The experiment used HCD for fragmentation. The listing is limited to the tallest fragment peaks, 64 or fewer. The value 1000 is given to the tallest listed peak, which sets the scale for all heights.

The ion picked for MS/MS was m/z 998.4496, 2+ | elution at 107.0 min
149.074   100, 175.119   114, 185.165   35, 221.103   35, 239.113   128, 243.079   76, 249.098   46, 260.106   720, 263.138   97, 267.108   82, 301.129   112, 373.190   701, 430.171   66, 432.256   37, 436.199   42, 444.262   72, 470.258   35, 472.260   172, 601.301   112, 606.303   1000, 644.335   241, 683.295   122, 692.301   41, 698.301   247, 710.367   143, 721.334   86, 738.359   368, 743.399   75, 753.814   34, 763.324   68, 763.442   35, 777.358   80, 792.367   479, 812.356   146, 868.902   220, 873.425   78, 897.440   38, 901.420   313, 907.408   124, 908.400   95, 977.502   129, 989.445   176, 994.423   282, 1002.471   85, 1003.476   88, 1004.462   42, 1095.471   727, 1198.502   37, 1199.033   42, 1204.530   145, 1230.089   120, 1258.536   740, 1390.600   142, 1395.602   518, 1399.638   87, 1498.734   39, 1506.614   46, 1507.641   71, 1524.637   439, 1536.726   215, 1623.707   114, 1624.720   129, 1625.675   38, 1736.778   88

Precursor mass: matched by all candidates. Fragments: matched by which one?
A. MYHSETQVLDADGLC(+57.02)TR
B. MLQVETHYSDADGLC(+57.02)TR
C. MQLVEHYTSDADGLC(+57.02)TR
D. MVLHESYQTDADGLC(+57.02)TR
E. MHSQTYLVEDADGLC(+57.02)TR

It is C, MQLVEHYTSDADGLC(+57.02)TR. b and y ions matched: 8 for A, 18 for B, 24 for C, 8 for D and 8 for E.

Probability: 0.99
Ions assigned: {"y1 +R": 175.119, "y3 +C(+57.02)T": 436.199, "y5 +GL": 606.303, "y6 +D": 721.334, "y7 +A": 792.367, "y9 +SD": 994.423, "y10 +T": 1095.471, "y11 +Y": 1258.536, "y12 +H": 1395.602, "y12++": 698.301, "y13 +E": 1524.637, "y14 +V": 1623.707, "y14++": 812.356, "y15 +L": 1736.778, "y15++": 868.902, "b2 +MQ": 260.106, "b3 +L": 373.190, "b4 +V": 472.260, "b5 +E": 601.301, "b6 +H": 738.359, "b7 +Y": 901.420, "b8 +T": 1002.471, "b10 +SD": 1204.530, "b12 +AD": 1390.600, "y13-H2O++": 753.814, "b2-NH3": 243.079, "a4": 444.262, "a6": 710.367, "a7": 873.425, "precursor-H2O++": 989.445, "int. EH-CO": 239.113, "int. EH-H2O": 249.098, "int. EH": 267.108, "int. HY": 301.129, "int. EHY": 430.171, "int. QLVE": 470.258, "b8 M+1": 1003.476, "y14 M+1": 1624.720}